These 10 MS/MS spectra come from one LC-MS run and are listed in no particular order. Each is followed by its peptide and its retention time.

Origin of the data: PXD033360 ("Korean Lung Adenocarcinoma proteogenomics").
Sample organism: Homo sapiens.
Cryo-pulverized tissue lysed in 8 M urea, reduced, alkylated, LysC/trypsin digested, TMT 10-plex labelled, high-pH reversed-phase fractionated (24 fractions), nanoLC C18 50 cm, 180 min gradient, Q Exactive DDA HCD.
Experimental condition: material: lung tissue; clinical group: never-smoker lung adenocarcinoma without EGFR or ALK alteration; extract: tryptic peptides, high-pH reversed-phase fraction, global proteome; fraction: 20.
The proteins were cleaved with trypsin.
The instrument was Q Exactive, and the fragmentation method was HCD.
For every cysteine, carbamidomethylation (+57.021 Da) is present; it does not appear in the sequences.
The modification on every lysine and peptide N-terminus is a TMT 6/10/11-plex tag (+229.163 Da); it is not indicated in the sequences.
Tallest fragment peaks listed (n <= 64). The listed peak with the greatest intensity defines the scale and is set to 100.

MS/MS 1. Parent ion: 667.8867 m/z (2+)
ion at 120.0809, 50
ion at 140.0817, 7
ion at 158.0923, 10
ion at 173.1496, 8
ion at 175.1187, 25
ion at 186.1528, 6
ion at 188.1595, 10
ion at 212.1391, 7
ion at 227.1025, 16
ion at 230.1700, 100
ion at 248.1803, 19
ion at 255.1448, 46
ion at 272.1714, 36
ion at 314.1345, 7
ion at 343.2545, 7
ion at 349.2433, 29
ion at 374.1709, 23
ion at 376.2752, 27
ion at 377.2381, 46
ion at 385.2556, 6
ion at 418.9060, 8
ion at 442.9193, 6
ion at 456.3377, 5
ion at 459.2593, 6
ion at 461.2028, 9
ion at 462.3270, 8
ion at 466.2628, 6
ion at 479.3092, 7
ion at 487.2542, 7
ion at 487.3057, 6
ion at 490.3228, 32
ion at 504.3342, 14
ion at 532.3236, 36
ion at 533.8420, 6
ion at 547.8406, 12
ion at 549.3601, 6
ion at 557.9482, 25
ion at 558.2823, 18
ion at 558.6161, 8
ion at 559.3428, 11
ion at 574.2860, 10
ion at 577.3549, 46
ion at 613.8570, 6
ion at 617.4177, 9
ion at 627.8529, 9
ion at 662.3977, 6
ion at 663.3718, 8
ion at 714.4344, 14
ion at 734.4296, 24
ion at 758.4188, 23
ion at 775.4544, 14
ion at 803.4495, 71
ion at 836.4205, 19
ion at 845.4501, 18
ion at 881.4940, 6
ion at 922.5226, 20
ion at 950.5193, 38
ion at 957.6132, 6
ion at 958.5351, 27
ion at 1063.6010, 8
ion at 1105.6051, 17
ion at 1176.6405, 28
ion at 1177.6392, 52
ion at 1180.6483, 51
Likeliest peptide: FLSPEFIPR, probability 99%
Identified fragments:
ion	m/z
cleaved tag	230.1700
b5	803.4495
imm F	120.0809
b1	377.2381
y2-NH3	255.1448
b3	577.3549
b6	950.5193
y2	272.1714
y4	532.3236
b2	490.3228
a1	349.2433
y8	958.5351
y1	175.1187
y6	758.4188
int(PEF)	374.1709
a6	922.5226
y7	845.4501
int(PE)	227.1025
a5	775.4544
b3-H2O	559.3428
y1-NH3	158.0923
int(SPEF)	461.2028
a2	462.3270
b7	1063.6010
int(SPE)	314.1345
int(PEFI)	487.2542
a3	549.3601
y3	385.2556
RT (min): 162.8

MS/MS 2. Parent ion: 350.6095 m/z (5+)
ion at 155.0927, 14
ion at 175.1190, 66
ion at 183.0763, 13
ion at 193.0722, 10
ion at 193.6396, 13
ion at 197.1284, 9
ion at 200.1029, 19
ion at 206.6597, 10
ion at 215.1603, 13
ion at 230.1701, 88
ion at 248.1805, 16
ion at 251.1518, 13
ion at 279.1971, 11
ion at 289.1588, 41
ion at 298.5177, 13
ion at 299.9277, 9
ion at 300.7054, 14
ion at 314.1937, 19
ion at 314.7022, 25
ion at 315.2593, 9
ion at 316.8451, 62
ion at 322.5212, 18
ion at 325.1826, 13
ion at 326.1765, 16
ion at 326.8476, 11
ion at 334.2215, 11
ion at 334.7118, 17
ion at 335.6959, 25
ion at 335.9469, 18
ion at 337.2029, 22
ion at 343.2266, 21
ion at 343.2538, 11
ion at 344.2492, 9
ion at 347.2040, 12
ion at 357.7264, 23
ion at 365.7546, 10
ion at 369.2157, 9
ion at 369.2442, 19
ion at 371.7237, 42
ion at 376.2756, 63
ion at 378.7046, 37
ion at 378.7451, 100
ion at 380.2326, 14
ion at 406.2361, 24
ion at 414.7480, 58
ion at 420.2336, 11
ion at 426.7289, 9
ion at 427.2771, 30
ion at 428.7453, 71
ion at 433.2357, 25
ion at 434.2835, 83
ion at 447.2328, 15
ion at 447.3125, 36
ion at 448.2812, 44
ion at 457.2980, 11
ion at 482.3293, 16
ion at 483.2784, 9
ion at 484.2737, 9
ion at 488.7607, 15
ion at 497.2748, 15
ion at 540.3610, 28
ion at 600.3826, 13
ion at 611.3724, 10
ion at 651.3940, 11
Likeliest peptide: RLENNHAQLLRR, probability 99%
Identified fragments:
ion	m/z
y6 2+	378.7451
cleaved tag	230.1701
b5 2+	428.7453
y1	175.1190
b4 2+	371.7237
y3-NH3	427.2771
y4-NH3	540.3610
b3 2+	314.7022
y5 2+	343.2266
y2-NH3	314.1937
y5-NH3 2+	334.7118
b2-NH3	482.3293
b6-NH3 2+	488.7607
b6 2+	497.2748
b1 2+	193.6396
y7 3+	298.5177
prec-NH3 5+	347.2040
b5-NH3 2+	420.2336
y4 2+	279.1971
b3-NH3	611.3724
RT (min): 76.1

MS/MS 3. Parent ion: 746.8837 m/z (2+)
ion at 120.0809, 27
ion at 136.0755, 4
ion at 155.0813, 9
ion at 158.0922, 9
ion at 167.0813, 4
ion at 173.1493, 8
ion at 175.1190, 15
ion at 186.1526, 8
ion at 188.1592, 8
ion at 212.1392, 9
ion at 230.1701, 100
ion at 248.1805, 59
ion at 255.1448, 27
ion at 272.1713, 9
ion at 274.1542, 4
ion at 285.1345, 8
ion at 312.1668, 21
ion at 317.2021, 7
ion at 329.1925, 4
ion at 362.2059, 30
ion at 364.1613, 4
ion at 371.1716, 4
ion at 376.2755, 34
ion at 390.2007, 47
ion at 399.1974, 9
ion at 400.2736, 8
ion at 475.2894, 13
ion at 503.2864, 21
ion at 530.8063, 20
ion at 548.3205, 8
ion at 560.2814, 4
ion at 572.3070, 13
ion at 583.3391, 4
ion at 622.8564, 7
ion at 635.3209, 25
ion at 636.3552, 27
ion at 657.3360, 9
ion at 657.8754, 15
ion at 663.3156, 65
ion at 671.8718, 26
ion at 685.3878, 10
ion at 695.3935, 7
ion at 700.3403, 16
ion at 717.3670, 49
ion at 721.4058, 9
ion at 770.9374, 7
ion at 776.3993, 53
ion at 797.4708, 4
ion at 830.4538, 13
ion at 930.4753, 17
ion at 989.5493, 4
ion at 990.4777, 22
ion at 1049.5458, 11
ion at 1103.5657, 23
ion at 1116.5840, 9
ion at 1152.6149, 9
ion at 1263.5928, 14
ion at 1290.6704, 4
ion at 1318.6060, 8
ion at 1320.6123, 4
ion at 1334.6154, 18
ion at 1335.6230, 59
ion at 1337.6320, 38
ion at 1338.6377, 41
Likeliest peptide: CLCLPGFSGPR, probability 99%
Identified fragments:
ion	m/z
cleaved tag	230.1701
b3	663.3156
b4	776.3993
y7	717.3670
b1	390.2007
a1	362.2059
y2-NH3	255.1448
imm F	120.0809
a3	635.3209
y10	1103.5657
y9	990.4777
b2	503.2864
y3-NH3	312.1668
b6	930.4753
y7-NH3	700.3403
y1	175.1190
a2	475.2894
y8	830.4538
int(PG)	155.0813
y2	272.1713
y1-NH3	158.0922
y4-NH3	399.1974
y3	329.1925
int(CLP)	371.1716
RT (min): 154.8

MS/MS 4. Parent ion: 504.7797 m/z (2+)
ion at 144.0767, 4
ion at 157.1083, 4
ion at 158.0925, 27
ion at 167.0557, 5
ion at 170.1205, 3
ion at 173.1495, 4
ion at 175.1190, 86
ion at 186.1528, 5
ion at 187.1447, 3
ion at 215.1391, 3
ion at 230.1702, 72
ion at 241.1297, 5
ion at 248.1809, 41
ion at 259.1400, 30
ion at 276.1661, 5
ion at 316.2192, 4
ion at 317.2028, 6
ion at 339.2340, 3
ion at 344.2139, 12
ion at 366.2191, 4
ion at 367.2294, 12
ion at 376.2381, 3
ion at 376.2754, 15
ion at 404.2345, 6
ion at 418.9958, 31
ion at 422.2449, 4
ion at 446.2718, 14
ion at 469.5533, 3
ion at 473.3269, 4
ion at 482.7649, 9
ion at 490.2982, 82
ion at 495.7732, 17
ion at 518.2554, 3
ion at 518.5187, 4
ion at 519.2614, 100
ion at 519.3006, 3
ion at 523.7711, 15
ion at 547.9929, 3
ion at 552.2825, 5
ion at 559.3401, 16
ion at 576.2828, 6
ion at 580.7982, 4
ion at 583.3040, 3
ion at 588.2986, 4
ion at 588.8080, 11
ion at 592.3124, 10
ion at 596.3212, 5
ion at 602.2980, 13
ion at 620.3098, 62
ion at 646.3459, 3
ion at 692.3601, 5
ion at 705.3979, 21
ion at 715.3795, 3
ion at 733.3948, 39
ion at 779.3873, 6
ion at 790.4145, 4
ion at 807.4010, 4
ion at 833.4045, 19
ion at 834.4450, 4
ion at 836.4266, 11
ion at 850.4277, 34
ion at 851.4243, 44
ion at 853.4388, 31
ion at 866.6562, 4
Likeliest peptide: SSDTLTR, probability 99%
Identified fragments:
ion	m/z
b3	519.2614
y1	175.1190
y4	490.2982
cleaved tag	230.1702
b4	620.3098
b5	733.3948
y2-NH3	259.1400
y1-NH3	158.0925
a5	705.3979
prec-H2O 2+	495.7732
b4-H2O	602.2980
a4	592.3124
b2	404.2345
b1	317.2028
y6	692.3601
y2	276.1661
b6	834.4450
y1-H2O	157.1083
y5-NH3	588.2986
int(TL-CO)	187.1447
a2	376.2381
int(TL)	215.1391
b5-H2O	715.3795
RT (min): 78.7

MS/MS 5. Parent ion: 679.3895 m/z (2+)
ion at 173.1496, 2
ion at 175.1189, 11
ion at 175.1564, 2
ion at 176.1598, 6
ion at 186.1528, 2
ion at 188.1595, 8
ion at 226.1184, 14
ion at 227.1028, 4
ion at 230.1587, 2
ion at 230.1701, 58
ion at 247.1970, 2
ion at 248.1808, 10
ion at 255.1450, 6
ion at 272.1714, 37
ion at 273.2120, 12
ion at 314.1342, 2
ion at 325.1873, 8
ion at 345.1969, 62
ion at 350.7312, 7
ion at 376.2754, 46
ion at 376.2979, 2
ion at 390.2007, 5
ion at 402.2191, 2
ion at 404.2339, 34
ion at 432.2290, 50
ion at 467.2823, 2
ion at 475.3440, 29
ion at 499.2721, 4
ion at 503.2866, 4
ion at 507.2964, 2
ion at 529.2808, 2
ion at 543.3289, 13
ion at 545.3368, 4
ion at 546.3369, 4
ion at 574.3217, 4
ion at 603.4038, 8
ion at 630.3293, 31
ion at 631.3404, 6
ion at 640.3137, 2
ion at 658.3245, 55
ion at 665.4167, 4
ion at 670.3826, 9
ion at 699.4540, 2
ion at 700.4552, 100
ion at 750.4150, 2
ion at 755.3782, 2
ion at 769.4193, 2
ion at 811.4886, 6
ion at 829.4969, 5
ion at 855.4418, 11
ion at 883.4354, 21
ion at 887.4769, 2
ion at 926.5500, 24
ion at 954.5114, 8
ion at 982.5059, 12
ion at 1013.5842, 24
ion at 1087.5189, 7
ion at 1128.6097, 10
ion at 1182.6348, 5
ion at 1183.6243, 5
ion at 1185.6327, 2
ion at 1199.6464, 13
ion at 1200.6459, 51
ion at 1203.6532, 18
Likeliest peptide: DSPEPQVK, probability 99%
Identified fragments:
ion	m/z
y4	700.4552
b1	345.1969
cleaved tag	230.1701
b4	658.3245
b2	432.2290
y1	376.2754
a2	404.2339
a4	630.3293
y2	475.3440
y6	926.5500
y7	1013.5842
b6	883.4354
int(PQ)	226.1184
b7	982.5059
a6	855.4418
prec-H2O 2+	670.3826
int(PQV)	325.1873
a7	954.5114
y3	603.4038
y4 2+	350.7312
y5-H2O	811.4886
y5	829.4969
int(PE)	227.1028
b5	755.3782
int(SPE)	314.1342
b4-H2O	640.3137
y7 2+	507.2964
b3	529.2808
RT (min): 98.3

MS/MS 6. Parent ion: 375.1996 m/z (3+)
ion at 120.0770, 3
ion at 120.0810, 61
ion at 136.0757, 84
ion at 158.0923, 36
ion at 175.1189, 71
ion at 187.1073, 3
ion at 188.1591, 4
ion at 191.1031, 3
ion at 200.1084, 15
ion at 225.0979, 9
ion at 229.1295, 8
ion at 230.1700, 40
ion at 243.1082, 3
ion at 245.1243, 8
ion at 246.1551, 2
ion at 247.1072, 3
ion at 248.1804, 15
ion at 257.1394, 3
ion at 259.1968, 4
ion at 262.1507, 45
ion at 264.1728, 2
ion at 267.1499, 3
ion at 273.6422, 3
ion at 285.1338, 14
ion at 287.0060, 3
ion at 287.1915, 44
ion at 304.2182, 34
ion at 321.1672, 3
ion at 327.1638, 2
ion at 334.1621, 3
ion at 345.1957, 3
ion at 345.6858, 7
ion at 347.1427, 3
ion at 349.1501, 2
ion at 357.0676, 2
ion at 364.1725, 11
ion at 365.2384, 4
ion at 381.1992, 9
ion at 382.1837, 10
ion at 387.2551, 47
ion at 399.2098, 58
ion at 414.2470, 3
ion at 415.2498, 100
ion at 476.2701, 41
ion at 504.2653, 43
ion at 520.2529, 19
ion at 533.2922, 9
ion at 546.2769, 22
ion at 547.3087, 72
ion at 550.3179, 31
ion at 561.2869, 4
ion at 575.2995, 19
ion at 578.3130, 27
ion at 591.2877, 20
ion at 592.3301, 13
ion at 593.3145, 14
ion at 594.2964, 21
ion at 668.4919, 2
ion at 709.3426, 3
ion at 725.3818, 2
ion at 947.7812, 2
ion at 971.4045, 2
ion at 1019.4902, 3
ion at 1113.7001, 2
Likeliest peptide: GQYFHSR, probability 99%
Identified fragments:
ion	m/z
b2	415.2498
imm Y	136.0757
y1	175.1189
imm F	120.0810
y3	399.2098
a2	387.2551
y2	262.1507
b1	287.1915
cleaved tag	230.1700
y1-NH3	158.0923
a3	550.3179
b3	578.3130
y4	546.2769
y3 2+	200.1084
int(FH)	285.1338
y3-NH3	382.1837
int(HS)	225.0979
y3-H2O	381.1992
y2-NH3	245.1243
b3-NH3	561.2869
a1	259.1968
int(FH-CO)	257.1394
y5	709.3426
y3-H2O 2+	191.1031
y4 2+	273.6422
b4	725.3818
RT (min): 80.5

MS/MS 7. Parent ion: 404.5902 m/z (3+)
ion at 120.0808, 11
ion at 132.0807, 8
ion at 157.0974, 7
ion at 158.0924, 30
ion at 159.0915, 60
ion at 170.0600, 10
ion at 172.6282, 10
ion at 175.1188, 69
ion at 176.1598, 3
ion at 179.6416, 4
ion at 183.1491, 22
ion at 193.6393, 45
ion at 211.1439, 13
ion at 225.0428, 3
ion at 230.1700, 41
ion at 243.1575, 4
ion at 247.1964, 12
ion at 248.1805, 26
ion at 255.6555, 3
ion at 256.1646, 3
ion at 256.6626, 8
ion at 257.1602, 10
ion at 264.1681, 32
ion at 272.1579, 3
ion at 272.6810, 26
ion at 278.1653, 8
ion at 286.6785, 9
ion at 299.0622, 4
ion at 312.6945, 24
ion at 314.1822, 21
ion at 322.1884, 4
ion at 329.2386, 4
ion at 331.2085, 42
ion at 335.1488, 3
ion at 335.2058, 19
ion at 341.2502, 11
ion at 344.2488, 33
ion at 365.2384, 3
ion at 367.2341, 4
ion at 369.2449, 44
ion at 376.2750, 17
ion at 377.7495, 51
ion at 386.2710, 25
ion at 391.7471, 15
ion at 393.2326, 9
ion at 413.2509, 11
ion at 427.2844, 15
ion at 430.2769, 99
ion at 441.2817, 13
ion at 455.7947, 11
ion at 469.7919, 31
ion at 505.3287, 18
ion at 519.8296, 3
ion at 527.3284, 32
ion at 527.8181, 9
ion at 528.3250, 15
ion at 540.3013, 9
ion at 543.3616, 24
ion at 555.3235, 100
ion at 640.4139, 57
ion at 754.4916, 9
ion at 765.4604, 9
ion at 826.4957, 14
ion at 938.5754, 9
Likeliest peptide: RWPIVGVR, probability 99%
Identified fragments:
ion	m/z
b2-NH3	555.3235
y4	430.2769
y1	175.1188
imm W	159.0915
y6	640.4139
b1 2+	193.6393
y3	331.2085
cleaved tag	230.1700
b6 2+	469.7919
y1-NH3	158.0924
b1	386.2710
y5	543.3616
int(PI-CO)	183.1491
y3-NH3	314.1822
b3 2+	335.2058
b4 2+	391.7471
y7	826.4957
b5 2+	441.2817
int(PI)	211.1439
y4-NH3	413.2509
y2-NH3	257.1602
b2 2+	286.6785
b4-NH3	765.4604
b6	938.5754
b2-NH3 2+	278.1653
int(VG)	157.0974
int(PIVG)	367.2341
int(VGV)	256.1646
RT (min): 123.1

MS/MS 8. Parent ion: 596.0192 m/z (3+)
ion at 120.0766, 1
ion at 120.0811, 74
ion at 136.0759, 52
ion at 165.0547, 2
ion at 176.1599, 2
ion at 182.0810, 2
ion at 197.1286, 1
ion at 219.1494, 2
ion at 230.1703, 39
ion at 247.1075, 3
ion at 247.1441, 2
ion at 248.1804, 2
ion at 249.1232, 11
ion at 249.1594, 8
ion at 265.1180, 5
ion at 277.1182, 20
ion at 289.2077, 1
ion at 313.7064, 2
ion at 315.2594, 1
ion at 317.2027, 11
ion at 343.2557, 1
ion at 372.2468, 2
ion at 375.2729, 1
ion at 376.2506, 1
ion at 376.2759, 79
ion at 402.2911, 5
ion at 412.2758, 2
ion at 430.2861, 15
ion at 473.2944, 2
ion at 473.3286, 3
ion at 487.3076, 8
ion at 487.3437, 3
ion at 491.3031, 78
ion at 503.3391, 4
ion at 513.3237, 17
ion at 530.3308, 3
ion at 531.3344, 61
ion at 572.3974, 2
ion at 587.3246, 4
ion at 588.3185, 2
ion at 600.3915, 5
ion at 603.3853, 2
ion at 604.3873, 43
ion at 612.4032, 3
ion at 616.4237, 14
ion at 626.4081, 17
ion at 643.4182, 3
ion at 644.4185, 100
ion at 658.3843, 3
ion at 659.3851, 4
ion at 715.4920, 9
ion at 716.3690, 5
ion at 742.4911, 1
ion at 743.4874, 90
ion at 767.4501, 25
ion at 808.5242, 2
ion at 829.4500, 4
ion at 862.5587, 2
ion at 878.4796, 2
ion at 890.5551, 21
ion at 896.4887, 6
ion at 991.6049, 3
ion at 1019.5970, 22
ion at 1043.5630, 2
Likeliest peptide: SLTLVFEYLDK, probability 99%
Identified fragments:
ion	m/z
b4	644.4185
b5	743.4874
y1	376.2759
y2	491.3031
imm F	120.0811
b3	531.3344
imm Y	136.0759
y3	604.3873
cleaved tag	230.1703
y4	767.4501
b7	1019.5970
b6	890.5551
int(FE)	277.1182
b4-H2O	626.4081
b3-H2O	513.3237
b2	430.2861
a4	616.4237
int(FE-CO)	249.1232
b1	317.2027
a5	715.4920
y5	896.4887
a2	402.2911
a3	503.3391
a7	991.6049
a6	862.5587
y5-H2O	878.4796
int(VF)	247.1441
b2-H2O	412.2758
y6	1043.5630
int(VF-CO)	219.1494
y2-H2O	473.2944
a1	289.2077
RT (min): 178.6

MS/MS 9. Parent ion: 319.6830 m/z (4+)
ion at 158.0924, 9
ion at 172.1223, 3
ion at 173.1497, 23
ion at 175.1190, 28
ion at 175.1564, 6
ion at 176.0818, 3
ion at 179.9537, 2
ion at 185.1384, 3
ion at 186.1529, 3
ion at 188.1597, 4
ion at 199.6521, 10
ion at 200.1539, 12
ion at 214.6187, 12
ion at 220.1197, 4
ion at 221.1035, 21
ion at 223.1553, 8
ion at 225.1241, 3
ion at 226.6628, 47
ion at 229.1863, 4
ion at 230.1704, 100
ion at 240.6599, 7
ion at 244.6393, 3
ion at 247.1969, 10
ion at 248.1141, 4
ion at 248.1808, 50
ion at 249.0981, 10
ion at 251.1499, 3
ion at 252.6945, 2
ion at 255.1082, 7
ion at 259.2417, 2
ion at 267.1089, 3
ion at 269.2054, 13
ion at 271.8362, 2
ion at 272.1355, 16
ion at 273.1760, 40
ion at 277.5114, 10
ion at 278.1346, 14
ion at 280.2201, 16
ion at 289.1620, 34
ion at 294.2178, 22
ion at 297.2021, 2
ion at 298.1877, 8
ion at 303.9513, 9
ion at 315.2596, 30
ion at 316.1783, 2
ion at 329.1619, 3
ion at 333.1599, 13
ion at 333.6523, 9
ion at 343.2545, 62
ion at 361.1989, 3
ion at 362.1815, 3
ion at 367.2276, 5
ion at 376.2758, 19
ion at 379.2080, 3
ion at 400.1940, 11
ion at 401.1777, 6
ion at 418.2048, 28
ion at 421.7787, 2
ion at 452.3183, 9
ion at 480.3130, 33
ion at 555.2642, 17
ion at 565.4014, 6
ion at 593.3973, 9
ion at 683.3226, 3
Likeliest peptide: LHLQHENR, probability 99%
Identified fragments:
ion	m/z
cleaved tag	230.1704
b1	343.2545
y2	289.1620
b2	480.3130
a1	315.2596
y3	418.2048
y1	175.1190
y4	555.2642
y2-NH3	272.1355
y4 2+	278.1346
y5-H2O 2+	333.1599
y3-H2O	400.1940
a2	452.3183
y1-NH3	158.0924
b3	593.3973
y5-NH3 2+	333.6523
b2 2+	240.6599
a3	565.4014
y3-NH3	401.1777
int(HLQ)	379.2080
y5	683.3226
b3 2+	297.2021
RT (min): 70.4

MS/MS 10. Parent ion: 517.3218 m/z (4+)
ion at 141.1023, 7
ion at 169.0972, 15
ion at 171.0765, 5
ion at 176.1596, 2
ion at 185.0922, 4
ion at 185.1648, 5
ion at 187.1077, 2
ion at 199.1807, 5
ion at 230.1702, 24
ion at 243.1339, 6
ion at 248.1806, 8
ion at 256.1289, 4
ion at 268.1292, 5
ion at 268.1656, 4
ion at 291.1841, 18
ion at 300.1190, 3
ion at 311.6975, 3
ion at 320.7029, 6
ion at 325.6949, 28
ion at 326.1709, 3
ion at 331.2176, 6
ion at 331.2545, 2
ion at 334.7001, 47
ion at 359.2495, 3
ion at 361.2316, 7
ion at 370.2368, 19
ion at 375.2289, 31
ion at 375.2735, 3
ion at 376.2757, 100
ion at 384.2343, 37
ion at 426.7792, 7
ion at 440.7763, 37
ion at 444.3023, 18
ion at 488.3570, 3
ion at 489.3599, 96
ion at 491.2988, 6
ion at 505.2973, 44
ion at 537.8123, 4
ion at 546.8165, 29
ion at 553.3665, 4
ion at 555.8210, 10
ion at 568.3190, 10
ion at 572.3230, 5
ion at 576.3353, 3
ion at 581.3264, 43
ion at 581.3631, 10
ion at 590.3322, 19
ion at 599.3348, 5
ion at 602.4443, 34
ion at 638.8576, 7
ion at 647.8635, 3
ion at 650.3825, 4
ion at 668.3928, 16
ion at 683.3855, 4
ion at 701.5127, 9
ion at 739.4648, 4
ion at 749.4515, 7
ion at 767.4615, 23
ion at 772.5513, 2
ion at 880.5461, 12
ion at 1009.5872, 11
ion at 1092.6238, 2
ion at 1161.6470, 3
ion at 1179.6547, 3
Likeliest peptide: TIHSVLETSPAVLLK, probability 99%
Identified fragments:
ion	m/z
y1	376.2757
y2	489.3599
b4 2+	334.7001
b7 2+	505.2973
b5 2+	384.2343
b6 2+	440.7763
y3	602.4443
b5-H2O 2+	375.2289
b8-H2O 2+	546.8165
b4-H2O 2+	325.6949
cleaved tag	230.1702
b5	767.4615
b9-H2O 2+	590.3322
b2	444.3023
b3 2+	291.1841
b4	668.3928
int(PA)	169.0972
b6	880.5461
b7	1009.5872
b3	581.3631
b8 2+	555.8210
y4	701.5127
int(PA-CO)	141.1023
b5-H2O	749.4515
b10-H2O 2+	638.8576
b1	331.2176
int(LE)	243.1339
b9 2+	599.3348
a5	739.4648
int(SP)	185.0922
b11 2+	683.3855
int(SPA)	256.1289
b4-H2O	650.3825
int(PAV)	268.1656
a3	553.3665
b9-H2O	1179.6547
y1-NH3	359.2495
b10 2+	647.8635
b8-H2O	1092.6238
y5	772.5513
int(SV)	187.1077
RT (min): 155.6